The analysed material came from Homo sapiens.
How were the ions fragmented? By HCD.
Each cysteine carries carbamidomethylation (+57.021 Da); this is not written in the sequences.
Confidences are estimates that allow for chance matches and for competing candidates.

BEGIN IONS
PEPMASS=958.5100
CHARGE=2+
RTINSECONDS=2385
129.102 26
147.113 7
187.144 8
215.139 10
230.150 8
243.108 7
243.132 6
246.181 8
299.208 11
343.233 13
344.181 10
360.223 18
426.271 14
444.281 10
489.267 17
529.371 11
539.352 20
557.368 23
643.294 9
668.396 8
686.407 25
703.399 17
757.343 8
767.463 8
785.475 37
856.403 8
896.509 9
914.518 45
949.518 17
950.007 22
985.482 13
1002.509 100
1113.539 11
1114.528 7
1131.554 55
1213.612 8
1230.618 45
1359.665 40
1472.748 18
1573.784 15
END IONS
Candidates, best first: {"KTITLEVEPSDTIENVK": "99%"}
Modifications: none
Elemental formula: C83H142N20O31
Intensity explained: 94%
Cleavages seen: 12 of 16
Measured neutral mass: 1915.005 Da
Labelled peaks: y9 = 1002.509, y10 = 1131.554, b8 = 914.518, y11 = 1230.618, y12 = 1359.665, b7 = 785.475, y1-H2O = 129.102, b6 = 686.407, b5 = 557.368, precursor-NH3++ = 950.007, b5-H2O = 539.352, y13 = 1472.748, y3 = 360.223, y4 = 489.267, precursor-H2O++ = 949.518, y6 = 703.399, y14 = 1573.784, b4-H2O = 426.271, b3 = 343.233, y9-NH3 = 985.482, y10-H2O = 1113.539, a5 = 529.371, internal TLE = 344.181, b4 = 444.281, internal TI = 215.139, internal PSDTIE = 643.294, b8-H2O = 896.509, y2 = 246.181, internal TI-CO = 187.144, b7-H2O = 767.463, b2 = 230.150, b6-H2O = 668.396, y1 = 147.113, y10-NH3 = 1114.528, internal LE = 243.132